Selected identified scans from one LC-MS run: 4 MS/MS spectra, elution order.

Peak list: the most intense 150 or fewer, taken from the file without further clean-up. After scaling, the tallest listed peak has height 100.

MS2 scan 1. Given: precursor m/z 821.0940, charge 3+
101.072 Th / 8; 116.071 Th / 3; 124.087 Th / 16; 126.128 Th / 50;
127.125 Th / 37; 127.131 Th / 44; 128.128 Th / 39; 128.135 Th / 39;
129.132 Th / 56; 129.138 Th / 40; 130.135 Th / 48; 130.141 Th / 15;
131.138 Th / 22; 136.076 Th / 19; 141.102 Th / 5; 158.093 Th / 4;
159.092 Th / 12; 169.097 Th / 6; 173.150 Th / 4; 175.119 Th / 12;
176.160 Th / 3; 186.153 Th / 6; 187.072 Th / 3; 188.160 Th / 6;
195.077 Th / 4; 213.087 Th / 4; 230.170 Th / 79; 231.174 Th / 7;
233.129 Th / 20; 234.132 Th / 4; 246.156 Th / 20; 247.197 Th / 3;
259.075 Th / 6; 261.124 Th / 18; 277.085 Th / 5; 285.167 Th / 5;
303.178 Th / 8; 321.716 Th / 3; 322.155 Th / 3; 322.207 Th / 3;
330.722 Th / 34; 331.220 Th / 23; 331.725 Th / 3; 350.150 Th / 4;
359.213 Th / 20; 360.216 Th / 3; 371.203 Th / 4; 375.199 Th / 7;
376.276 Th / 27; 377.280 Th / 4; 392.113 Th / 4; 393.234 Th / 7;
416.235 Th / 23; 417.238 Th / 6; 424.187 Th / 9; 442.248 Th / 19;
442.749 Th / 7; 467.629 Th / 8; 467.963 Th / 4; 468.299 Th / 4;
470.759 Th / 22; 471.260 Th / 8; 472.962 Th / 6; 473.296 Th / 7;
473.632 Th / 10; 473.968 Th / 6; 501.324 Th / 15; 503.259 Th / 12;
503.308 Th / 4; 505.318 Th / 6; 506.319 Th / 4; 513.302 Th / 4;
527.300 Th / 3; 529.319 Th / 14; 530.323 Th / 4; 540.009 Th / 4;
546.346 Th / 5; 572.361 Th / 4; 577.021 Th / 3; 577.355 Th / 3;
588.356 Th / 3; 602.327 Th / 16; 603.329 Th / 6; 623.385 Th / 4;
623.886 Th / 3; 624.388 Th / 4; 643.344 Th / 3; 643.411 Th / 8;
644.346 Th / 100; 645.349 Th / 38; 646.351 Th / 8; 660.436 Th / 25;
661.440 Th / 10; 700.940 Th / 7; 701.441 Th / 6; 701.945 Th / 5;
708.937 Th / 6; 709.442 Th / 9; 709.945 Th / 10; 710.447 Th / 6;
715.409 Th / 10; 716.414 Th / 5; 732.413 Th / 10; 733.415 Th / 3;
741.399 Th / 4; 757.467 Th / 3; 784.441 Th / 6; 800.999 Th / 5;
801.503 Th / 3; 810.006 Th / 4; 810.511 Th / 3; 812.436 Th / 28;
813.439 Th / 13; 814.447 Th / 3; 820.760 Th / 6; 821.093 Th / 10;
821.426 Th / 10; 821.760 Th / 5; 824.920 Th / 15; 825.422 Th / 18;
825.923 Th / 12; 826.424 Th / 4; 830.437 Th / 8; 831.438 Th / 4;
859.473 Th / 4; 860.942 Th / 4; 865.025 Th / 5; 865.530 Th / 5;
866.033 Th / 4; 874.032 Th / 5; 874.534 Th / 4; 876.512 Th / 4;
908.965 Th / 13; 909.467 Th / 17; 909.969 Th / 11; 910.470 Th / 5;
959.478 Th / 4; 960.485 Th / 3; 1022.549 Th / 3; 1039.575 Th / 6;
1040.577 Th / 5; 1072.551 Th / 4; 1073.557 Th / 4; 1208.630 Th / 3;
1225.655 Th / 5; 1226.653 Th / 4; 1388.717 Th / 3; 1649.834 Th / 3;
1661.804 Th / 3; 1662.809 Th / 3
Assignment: (+229.16)-EGIDPAPYYWYTDQRK(+229.16) with an M+1 precursor
P(correct): 99%
Chemical formula: C109[13C]8H168N24[15N]2O32
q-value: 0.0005
Species: Mus musculus
Peaks accounted for:
- b4, 644.346
- tag ion, 230.170
- reporter, 129.132
- reporter, 126.128
- reporter, 130.135
- reporter, 127.131
- reporter, 129.138
- reporter, 128.128
- reporter, 128.135
- b4+i, 645.349
- reporter, 127.125
- y3^2, 330.722
- b6, 812.436
- y1, 376.276
- y3, 660.436
- y3^2+i, 331.220
- b2, 416.235
- reporter, 131.138
- b1, 359.213
- int. PY-CO, 233.129
- imm. Y, 136.076
- y10^2+i, 825.422
- int. PY, 261.124
- y12^2+i, 909.467
- a3, 501.324
- reporter, 130.141
- y10^2, 824.920
- b3, 529.319
- y12^2, 908.965
- b6+i, 813.439
- imm. W, 159.092
- y10^2+2i, 825.923
- y12^2+2i, 909.969
- prec^3+i, 821.093
- y3+i, 661.440
- prec^3+2i, 821.426
- int. PYY, 424.187
- y3-NH3, 643.411
- b4+2i, 646.351
- imm. Q, 101.072
- tag ion+i, 231.174
- y6, 1039.575
- prec^3, 820.760
- int. PA, 169.097
- a6, 784.441
- b2+i, 417.238
- y7, 1225.655
- int. PA-CO, 141.102
- y12^2+3i, 910.470
- int. QR, 285.167
- y6+i, 1040.577
- prec^3+3i, 821.760
- b5, 741.399
- y1+i, 377.280
- y5, 876.512
- b3+i, 530.323
- int. DP, 213.087
- int. PY-CO+i, 234.132
- b8, 1072.551
- y10^2+3i, 826.424
- int. YW, 350.150
- b8+i, 1073.557
- y7+i, 1226.653
- y3-NH3^2, 322.207
- b6+2i, 814.447
- b1+i, 360.216
- y8, 1388.717
- y3^2+2i, 331.725
- int. YW-CO, 322.155
- y6-NH3, 1022.549
- y7-NH3, 1208.630

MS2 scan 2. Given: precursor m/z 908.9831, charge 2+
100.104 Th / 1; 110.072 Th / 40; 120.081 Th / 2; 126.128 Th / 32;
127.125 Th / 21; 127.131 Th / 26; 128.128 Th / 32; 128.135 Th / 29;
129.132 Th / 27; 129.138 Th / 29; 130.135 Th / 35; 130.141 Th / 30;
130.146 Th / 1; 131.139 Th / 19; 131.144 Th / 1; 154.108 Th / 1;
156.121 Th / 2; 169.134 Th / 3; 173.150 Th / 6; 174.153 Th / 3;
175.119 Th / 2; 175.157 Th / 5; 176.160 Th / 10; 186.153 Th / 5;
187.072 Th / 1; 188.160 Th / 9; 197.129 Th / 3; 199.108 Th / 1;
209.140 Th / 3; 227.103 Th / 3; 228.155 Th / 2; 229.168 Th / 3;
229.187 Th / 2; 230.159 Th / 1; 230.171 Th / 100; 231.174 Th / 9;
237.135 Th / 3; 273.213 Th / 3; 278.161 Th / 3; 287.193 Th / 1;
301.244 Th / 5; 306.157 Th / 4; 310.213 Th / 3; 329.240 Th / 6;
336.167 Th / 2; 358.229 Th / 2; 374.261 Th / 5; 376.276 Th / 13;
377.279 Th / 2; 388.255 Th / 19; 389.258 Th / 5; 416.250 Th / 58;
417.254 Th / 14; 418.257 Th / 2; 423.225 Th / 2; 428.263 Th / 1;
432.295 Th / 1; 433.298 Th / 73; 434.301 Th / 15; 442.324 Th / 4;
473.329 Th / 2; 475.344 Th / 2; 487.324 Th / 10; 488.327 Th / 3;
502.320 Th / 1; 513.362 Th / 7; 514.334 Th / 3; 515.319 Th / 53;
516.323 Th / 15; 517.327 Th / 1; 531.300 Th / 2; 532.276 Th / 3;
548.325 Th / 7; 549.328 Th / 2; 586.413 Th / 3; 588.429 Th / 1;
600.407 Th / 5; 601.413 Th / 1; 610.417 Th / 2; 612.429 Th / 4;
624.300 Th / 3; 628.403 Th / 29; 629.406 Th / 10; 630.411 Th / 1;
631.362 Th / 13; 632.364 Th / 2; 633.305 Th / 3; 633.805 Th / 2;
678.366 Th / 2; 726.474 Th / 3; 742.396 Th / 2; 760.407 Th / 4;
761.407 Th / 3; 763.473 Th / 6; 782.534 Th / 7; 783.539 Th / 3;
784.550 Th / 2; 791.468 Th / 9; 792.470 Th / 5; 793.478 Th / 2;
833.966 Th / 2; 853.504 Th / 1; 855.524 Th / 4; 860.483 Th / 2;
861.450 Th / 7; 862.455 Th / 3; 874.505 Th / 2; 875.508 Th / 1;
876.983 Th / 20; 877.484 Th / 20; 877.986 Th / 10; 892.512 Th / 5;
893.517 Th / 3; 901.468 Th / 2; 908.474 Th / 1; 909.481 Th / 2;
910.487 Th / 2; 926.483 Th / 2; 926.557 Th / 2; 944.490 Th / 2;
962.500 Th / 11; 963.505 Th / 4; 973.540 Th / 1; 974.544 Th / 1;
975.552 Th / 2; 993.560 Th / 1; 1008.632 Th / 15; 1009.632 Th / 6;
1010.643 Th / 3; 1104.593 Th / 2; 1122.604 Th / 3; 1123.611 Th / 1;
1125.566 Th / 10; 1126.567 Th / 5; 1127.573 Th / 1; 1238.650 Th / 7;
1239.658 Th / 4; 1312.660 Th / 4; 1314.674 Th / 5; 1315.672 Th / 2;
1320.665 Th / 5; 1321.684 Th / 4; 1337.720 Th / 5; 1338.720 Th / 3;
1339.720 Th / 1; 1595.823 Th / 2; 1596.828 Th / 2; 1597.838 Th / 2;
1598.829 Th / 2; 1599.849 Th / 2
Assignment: (+229.16)-WVIYTTEM(+15.99)N(+0.98)GK(+229.16)
P(correct): 99%
Chemical formula: C77[13C]8H131N15[15N]2O24S
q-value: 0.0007
Species: Mus musculus
Peaks accounted for:
- tag ion, 230.171
- y2, 433.298
- b1, 416.250
- b2, 515.319
- reporter, 130.135
- reporter, 128.128
- reporter, 126.128
- reporter, 130.141
- b3, 628.403
- reporter, 128.135
- reporter, 129.138
- reporter, 129.132
- reporter, 127.131
- reporter, 127.125
- prec-CH4SO^2+i, 877.484
- prec-CH4SO^2, 876.983
- reporter, 131.139
- a1, 388.255
- y2+i, 434.301
- b2+i, 516.323
- b1+i, 417.254
- y1, 376.276
- y4-CH4SO, 631.362
- y7-CH4SO, 962.500
- b3+i, 629.406
- prec-CH4SO^2+2i, 877.986
- y8-CH4SO, 1125.566
- a2, 487.324
- b4, 791.468
- tag ion+i, 231.174
- y3, 548.325
- y6-CH4SO, 861.450
- y9-CH4SO, 1238.650
- a4, 763.473
- a3, 600.407
- b9-CH4SO, 1320.665
- y8-CH4SO+i, 1126.567
- a1+i, 389.258
- b4+i, 792.470
- b5, 892.512
- y10-CH4SO, 1337.720
- y7-CH4SO+i, 963.505
- y9-CH4SO+i, 1239.658
- y5-CH4SO, 760.407
- y10-CH4SO+i, 1338.720
- b5+i, 893.517
- y5-CH4SO+i, 761.407
- a2+i, 488.327
- y6-CH4SO+i, 862.455
- b7, 1122.604
- b6-H2O, 975.552
- y4-CH4SO+i, 632.364
- b5-H2O, 874.505
- y3-NH3, 531.300
- b1+2i, 418.257
- y1+i, 377.279
- y3+i, 549.328
- b7-H2O, 1104.593
- b4+2i, 793.478
- reporter, 131.144
- a3+i, 601.413
- b2+2i, 517.327
- b5-H2O+i, 875.508
- b3+2i, 630.411
- b7+i, 1123.611
- b6, 993.560
- reporter, 130.146
- y10-CH4SO+2i, 1339.720
- y8-CH4SO+2i, 1127.573

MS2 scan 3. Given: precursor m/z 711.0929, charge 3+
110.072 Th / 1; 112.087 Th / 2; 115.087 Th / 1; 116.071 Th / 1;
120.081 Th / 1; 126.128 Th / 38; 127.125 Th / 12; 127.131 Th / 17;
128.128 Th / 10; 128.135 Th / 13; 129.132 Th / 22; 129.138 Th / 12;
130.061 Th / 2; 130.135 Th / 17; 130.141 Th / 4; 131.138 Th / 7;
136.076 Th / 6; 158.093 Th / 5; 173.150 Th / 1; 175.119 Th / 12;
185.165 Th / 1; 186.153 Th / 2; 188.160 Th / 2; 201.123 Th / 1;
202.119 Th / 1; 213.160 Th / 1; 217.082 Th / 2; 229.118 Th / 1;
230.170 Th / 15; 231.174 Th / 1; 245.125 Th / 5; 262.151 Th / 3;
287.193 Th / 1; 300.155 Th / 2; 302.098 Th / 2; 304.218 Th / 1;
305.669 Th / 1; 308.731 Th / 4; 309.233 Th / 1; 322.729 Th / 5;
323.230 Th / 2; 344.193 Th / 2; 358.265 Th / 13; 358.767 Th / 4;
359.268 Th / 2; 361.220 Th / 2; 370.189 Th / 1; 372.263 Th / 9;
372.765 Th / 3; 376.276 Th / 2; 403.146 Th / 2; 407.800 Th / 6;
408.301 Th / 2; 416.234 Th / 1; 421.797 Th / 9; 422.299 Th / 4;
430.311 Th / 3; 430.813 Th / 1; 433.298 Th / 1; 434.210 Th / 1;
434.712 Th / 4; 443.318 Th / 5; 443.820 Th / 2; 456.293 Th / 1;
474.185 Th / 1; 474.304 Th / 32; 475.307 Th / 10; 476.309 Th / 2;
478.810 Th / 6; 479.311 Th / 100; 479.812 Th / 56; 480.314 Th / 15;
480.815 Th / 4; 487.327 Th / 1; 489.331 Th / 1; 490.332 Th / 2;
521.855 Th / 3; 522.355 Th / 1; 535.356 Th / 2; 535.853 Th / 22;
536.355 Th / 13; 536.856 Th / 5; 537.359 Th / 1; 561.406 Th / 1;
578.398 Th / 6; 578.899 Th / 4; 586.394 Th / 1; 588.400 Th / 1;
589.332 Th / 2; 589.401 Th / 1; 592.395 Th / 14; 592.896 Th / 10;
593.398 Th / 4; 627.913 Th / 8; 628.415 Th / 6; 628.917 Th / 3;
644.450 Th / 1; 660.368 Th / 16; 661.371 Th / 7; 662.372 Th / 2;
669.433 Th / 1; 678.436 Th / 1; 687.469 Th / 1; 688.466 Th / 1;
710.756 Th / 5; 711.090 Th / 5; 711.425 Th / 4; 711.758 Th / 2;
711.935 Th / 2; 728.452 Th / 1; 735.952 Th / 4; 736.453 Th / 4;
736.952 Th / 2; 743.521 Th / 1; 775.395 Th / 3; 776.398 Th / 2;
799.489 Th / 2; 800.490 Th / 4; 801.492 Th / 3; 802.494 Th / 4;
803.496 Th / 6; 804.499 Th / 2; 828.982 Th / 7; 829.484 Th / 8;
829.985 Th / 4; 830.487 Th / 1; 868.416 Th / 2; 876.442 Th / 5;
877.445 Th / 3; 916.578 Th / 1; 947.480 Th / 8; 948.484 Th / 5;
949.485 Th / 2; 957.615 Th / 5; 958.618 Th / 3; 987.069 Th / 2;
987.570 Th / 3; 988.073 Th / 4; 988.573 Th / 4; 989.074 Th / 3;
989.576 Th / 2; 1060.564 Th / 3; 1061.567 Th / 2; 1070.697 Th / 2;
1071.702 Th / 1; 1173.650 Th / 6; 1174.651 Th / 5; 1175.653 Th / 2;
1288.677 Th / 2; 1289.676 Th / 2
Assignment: (+229.16)-GK(+229.16)VVDLLATDADIVSR with an M+1 precursor
P(correct): 99%
Chemical formula: C88[13C]8H166N22[15N]2O29
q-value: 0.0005
Species: Mus musculus
Peaks accounted for:
- b5^2, 479.311
- b5^2+i, 479.812
- reporter, 126.128
- y4, 474.304
- reporter, 129.132
- b6^2, 535.853
- reporter, 127.131
- reporter, 130.135
- y6, 660.368
- b5^2+2i, 480.314
- tag ion, 230.170
- b7^2, 592.395
- b6^2+i, 536.355
- reporter, 128.135
- reporter, 127.125
- y1, 175.119
- reporter, 129.138
- reporter, 128.128
- b7^2+i, 592.896
- y4+i, 475.307
- b3^2, 372.263
- b4^2, 421.797
- y9, 947.480
- b12^2+i, 829.484
- b8^2, 627.913
- b12^2, 828.982
- reporter, 131.138
- y6+i, 661.371
- b8^2+i, 628.415
- y11, 1173.650
- b2^2, 322.729
- prec^3+i, 711.090
- y8, 876.442
- y9+i, 948.484
- y2-NH3, 245.125
- prec^3, 710.756
- b5, 957.615
- y1-NH3, 158.093
- b6^2+2i, 536.856
- y11+i, 1174.651
- b5^2+3i, 480.815
- prec^3+2i, 711.425
- b10^2, 735.952
- b10^2+i, 736.453
- reporter, 130.141
- b12^2+2i, 829.985
- b7^2+2i, 593.398
- b4^2+i, 422.299
- b3^2+i, 372.765
- y7, 775.395
- y8+i, 877.445
- y10, 1060.564
- b8^2+2i, 628.917
- y2, 262.151
- b5+i, 958.618
- b10^2+2i, 736.952
- b2^2+i, 323.230
- y10+i, 1061.567
- y3-NH3, 344.193
- prec^3+3i, 711.758
- imm. R-NH3, 112.087
- y3, 361.220
- int. TDAD, 403.146
- y9+2i, 949.485
- int. DAD, 302.098
- int. TD, 217.082
- b6, 1070.697
- y11+2i, 1175.653
- y12, 1288.677
- y4+2i, 476.309
- int. ADI, 300.155
- y5, 589.332
- y12+i, 1289.676
- y7+i, 776.398
- y6+2i, 662.372
- b6^2+3i, 537.359
- int. DL-CO, 201.123
- tag ion+i, 231.174
- b12^2+3i, 830.487
- y4-H2O, 456.293
- b2, 644.450
- int. IV-CO, 185.165
- int. DL, 229.118
- int. IV, 213.160
- b1, 287.193
- b9^2, 678.436
- b3, 743.521
- b6+i, 1071.702
- b9-H2O^2, 669.433

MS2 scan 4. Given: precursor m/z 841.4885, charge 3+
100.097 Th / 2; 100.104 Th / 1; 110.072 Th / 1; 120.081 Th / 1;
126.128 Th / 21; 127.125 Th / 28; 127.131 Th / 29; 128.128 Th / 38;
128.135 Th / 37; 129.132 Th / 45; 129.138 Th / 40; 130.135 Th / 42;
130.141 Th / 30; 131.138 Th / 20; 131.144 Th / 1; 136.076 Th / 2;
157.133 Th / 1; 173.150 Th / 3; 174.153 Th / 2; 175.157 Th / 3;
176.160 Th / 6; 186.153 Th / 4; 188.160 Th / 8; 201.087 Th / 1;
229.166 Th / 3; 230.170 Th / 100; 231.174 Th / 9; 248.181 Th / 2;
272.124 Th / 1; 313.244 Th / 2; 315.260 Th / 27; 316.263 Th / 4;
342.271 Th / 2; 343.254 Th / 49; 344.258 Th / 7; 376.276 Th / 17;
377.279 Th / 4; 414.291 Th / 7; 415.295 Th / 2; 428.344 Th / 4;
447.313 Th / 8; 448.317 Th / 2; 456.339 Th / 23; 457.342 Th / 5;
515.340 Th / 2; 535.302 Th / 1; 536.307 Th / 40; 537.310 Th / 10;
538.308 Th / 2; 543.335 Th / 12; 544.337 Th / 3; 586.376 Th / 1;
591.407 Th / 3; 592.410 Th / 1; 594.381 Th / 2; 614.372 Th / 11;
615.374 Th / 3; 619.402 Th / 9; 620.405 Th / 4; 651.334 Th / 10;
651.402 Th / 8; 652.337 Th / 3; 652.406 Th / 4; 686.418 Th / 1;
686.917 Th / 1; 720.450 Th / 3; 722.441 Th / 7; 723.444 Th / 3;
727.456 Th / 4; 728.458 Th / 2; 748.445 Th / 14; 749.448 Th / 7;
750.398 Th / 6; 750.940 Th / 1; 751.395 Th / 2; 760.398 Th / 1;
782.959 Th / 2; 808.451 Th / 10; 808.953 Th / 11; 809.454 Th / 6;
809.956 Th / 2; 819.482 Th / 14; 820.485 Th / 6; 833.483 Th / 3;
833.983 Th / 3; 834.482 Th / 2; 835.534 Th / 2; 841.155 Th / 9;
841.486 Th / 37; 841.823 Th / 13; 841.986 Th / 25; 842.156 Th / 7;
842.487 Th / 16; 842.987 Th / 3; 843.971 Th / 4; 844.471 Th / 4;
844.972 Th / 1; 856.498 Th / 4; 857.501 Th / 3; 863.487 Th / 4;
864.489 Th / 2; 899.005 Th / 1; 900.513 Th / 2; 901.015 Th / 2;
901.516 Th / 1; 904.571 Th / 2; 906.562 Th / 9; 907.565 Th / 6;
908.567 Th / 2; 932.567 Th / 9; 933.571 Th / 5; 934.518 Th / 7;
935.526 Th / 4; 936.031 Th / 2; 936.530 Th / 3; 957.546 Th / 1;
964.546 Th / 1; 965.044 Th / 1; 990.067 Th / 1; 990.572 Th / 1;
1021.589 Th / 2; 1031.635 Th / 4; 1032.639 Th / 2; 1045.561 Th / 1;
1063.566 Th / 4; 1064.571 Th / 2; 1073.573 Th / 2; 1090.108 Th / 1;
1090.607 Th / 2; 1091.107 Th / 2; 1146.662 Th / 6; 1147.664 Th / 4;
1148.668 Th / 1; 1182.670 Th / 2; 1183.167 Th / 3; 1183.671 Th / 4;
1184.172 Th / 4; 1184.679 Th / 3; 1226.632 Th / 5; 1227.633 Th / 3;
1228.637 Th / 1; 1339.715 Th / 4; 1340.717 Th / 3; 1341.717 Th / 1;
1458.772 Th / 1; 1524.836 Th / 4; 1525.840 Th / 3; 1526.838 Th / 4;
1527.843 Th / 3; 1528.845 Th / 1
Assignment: (+229.16)-IAEAIETGK(+229.16)EDALAGFAK(+229.16) with an M+1 precursor
P(correct): 99%
Chemical formula: C105[13C]12H192N23[15N]3O34
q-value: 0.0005
Species: Mus musculus
Peaks accounted for:
- tag ion, 230.170
- b1, 343.254
- reporter, 129.132
- reporter, 130.135
- reporter, 129.138
- reporter, 128.128
- reporter, 128.135
- prec^3+i, 841.486
- reporter, 130.141
- reporter, 127.131
- reporter, 127.125
- a1, 315.260
- reporter, 126.128
- reporter, 131.138
- y1, 376.276
- prec^3+2i, 841.823
- b3, 543.335
- b11^2+i, 808.953
- b4, 614.372
- b11^2, 808.451
- prec^3, 841.155
- y7, 906.562
- tag ion+i, 231.174
- y4, 651.402
- y2, 447.313
- prec^3+3i, 842.156
- y5, 722.441
- b2, 414.291
- b1+i, 344.258
- b11^2+2i, 809.454
- y7+i, 907.565
- b5, 727.456
- b6, 856.498
- a1+i, 316.263
- b12^2+i, 844.471
- b12^2, 843.971
- y4+i, 652.406
- y1+i, 377.279
- b4+i, 615.374
- b3+i, 544.337
- y5+i, 723.444
- b6+i, 857.501
- y12^2, 833.483
- y12^2+i, 833.983
- b5+i, 728.458
- y3, 594.381
- b13^2, 900.513
- b13^2+i, 901.015
- a3, 515.340
- y17^2+i, 1090.607
- y17^2+2i, 1091.107
- y8, 1021.589
- b11^2+3i, 809.956
- b2+i, 415.295
- y12^2+2i, 834.482
- y2+i, 448.317
- y7+2i, 908.567
- y11^2, 782.959
- b12^2+2i, 844.972
- y15^2, 990.067
- b15^2, 964.546
- b9^2+i, 686.917
- int. AEA, 272.124
- y17^2, 1090.108
- b9^2, 686.418
- imm. F, 120.081
- a4, 586.376
- b7, 957.546
- y15^2+i, 990.572
- b10^2, 750.940
- b13^2+2i, 901.516
- b15^2+i, 965.044
- reporter, 131.144

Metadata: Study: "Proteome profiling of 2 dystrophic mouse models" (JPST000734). Sample species: Mus musculus. Sample conditions: strain: C57BL/6 background; material: tibialis anterior muscle; health: mixed: healthy and Duchenne muscular dystrophy models; time: 16 weeks of age; multiplexed genotypes: wild type, mdx, mdx52 (3 mice each); fraction: IEF fraction 44. Protein digestion was performed with trypsin. How were the spectra acquired? On Q Exactive, using HCD.